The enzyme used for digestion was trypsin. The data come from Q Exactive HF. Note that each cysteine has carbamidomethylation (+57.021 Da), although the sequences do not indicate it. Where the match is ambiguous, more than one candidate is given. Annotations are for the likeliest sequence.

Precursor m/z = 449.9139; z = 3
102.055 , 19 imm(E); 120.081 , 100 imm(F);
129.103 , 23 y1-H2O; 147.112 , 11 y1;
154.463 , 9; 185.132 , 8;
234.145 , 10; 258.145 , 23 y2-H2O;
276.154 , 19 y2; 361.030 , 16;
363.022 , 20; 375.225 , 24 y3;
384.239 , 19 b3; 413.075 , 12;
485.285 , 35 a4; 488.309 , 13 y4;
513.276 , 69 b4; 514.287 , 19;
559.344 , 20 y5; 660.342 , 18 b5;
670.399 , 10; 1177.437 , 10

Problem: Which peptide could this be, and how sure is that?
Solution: RLNEFEALVEK
Assignment confidence: almost certain, 99%